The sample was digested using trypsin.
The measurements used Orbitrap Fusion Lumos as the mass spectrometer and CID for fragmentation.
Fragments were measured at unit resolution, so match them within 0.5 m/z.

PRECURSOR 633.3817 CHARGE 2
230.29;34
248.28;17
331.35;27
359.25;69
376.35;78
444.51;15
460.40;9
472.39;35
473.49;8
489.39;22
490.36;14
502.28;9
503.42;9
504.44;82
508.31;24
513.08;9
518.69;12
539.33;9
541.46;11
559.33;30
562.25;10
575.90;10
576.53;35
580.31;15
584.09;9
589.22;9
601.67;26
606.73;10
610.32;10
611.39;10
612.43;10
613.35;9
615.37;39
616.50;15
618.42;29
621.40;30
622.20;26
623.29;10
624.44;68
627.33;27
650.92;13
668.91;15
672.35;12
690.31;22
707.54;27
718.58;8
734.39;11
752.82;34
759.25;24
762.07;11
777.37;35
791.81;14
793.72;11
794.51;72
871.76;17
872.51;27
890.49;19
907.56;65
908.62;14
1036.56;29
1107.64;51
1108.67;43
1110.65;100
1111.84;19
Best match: [+229.1629]-EISMSIK[+229.1629] (99%)
Formula: C50[13C]8H102N10[15N]2O16S
Share of listed intensity explained: 41%
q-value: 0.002
Peak labels:
* 331.35 = a1
* 359.25 = b1
* 376.35 = y1
* 472.39 = b2
* 473.49 = b2+i
* 489.39 = y2
* 559.33 = b3
* 576.53 = y3
* 624.44 = prec-18^2
* 672.35 = b4-18
* 690.31 = b4
* 707.54 = y4
* 777.37 = b5
* 794.51 = y5
* 872.51 = b6-18
* 890.49 = b6
* 907.56 = y6
* 908.62 = y6+i